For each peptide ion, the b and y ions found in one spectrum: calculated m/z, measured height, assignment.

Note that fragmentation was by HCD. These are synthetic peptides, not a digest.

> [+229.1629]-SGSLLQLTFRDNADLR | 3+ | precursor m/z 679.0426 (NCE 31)
175.119	5	y1
288.203	58	y2
574.340	3	b4
588.310	2	y5
687.424	3	b5
724.409	5	b11++
815.482	3	b6
874.462	100	b14++
931.004	3	b15++

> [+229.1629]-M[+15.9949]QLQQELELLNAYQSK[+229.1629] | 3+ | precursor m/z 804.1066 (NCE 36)
376.276	61	y1
463.308	100	y2
470.258	7	y6++
505.264	23	b2
591.366	77	y3
618.348	51	b3
746.407	79	b4
754.430	89	y4
825.467	52	y5
874.465	25	b5
939.510	92	y6
1003.508	73	b6
1052.594	31	y7
1116.592	11	b7
1245.635	48	b8
1358.719	8	b9

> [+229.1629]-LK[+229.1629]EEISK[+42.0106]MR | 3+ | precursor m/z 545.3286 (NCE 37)
175.119	91	y1
282.152	2	y4++
306.159	6	y2
343.254	28	b1
350.760	23	b2++
415.281	44	b3++
476.265	7	y3
479.802	100	b4++
536.344	52	b5++
563.297	32	y4
579.860	79	b6++
646.366	52	y8++
664.913	77	b7++
676.381	38	y5
730.433	53	b8++
805.424	25	y6
934.466	19	y7
958.597	3	b4
1158.714	5	b6

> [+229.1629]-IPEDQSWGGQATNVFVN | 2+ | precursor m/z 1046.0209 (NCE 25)
133.061	11	y1
232.129	22	y2
343.254	100	b1
379.198	50	y3
569.350	11	b3
684.377	22	b4
812.435	28	b5
899.467	39	b6
1085.547	56	b7
1142.568	17	b8
1199.589	17	b9
1327.648	28	b10
1398.685	17	b11
1499.733	11	b12
1712.844	11	b14

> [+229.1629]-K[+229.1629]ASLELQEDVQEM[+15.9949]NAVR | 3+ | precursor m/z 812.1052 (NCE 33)
175.119	18	y1
274.187	3	y2
294.218	5	b1++
329.736	5	b2++
345.224	5	y3
373.252	22	b3++
429.794	17	b4++
459.267	7	y4
494.316	100	b5++
550.858	45	b6++
587.428	5	b1
606.303	5	y5
614.887	48	b7++
658.465	2	b2
679.408	27	b8++
735.345	8	y6
736.922	67	b9++
745.497	5	b3
786.456	18	b10++
850.485	8	b11++
858.581	5	b4
863.404	10	y7
915.006	5	b12++
962.472	7	y8
987.624	15	b5
1077.499	5	y9
1100.708	7	b6
1206.542	5	y10
1228.767	2	b7
1334.600	2	y11

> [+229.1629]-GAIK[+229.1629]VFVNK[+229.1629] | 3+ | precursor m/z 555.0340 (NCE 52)
120.081	12	immonium F
287.192	49	b1
358.229	100	b2
376.276	23	y1
414.789	22	b4++
464.323	11	b5++
471.313	45	b3
490.319	24	y2
537.857	5	b6++
589.387	11	y3
736.456	10	y4
828.571	5	b4
835.524	5	y5

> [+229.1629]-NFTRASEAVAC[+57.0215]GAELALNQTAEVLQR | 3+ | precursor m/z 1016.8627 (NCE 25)
847.412	100	b14++
903.954	100	b15++
939.472	100	b16++
996.015	100	b17++
1058.559	100	y9
1171.643	50	y10
1242.680	50	y11

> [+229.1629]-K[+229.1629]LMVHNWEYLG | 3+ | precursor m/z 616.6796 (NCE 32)
189.123	18	y2
294.218	1	b1++
350.760	3	b2++
352.187	4	y3
416.280	10	b3++
465.814	29	b4++
534.344	65	b5++
587.428	3	b1
591.365	100	b6++
684.405	36	b7++
748.926	52	b8++
830.458	9	b9++
831.553	1	b3
930.621	5	b4
1067.680	1	b5

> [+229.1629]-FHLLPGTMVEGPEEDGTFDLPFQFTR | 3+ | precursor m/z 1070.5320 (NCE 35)
175.119	14	y1
276.167	5	y2
314.194	6	b3++
370.736	6	b4++
377.239	12	b1
423.235	10	y3
447.774	4	b6++
498.297	7	b7++
514.298	29	b2
551.294	5	y4
563.818	5	b8++
627.382	57	b3
677.873	3	b10++
698.362	4	y5
740.466	100	b4
795.415	53	y6
894.540	2	b6
908.499	46	y7
941.466	8	b15++
995.588	7	b7
1023.526	13	y8
1126.628	12	b8
1170.594	14	y9
1225.696	11	b9
1271.642	6	y10
1328.663	22	y11
1354.739	13	b10
1411.760	7	b11
1443.690	13	y12
1572.733	8	y13
1798.828	4	y15
1855.850	7	y16

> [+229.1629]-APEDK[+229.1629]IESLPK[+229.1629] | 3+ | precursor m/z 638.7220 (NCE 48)
301.207	53	b1
376.276	27	y1
398.260	2	b2
473.328	100	y2
500.297	6	b5++
527.303	8	b3
556.839	3	b6++
586.413	6	y3
621.361	9	b7++
636.918	3	y7++
642.330	39	b4
664.877	4	b8++
673.445	7	y4
802.487	6	y5
807.479	2	y10++
915.571	3	y6